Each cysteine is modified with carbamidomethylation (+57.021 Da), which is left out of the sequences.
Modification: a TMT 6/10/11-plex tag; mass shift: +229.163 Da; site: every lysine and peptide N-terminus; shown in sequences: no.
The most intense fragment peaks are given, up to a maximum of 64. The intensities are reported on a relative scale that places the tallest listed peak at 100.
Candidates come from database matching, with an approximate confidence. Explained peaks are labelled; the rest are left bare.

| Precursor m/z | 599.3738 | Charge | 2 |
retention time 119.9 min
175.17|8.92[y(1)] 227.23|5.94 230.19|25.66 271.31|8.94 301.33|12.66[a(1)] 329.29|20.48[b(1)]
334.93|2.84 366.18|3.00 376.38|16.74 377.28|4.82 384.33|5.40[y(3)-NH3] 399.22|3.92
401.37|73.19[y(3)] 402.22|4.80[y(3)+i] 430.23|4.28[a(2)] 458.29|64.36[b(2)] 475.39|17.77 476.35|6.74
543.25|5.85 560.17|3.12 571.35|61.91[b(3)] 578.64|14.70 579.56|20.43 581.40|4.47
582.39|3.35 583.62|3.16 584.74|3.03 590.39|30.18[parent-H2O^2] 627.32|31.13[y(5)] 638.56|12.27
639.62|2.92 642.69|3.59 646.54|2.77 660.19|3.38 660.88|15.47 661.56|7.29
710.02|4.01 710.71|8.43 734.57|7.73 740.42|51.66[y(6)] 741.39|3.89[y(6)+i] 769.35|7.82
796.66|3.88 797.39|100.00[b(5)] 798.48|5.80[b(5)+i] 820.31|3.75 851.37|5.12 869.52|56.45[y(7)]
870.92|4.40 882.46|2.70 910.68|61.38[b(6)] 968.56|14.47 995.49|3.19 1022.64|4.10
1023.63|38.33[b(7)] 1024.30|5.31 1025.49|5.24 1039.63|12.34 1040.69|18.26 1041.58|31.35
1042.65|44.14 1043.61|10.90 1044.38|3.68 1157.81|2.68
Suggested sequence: VELPELLR, 0.99
Modified residues: only the fixed ones
Molecular formula: C52[13C]4H97N12[15N]O15
Error: -0.1 ppm
Share of listed intensity explained: 61%
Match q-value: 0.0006
Measured neutral mass: 1196.733 Da
Order not fixed by the main ion series: P4-E5

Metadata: Sample organism: Paratrimastix pyriformis. Conditions of this sample: material: cells; tmt channels: differential centrifugation subcellular fractions (LOPIT). Proteins were cut into peptides with trypsin. Fragmentation: CID; instrument: Orbitrap Fusion. Fragment tolerance: 0.5 m/z.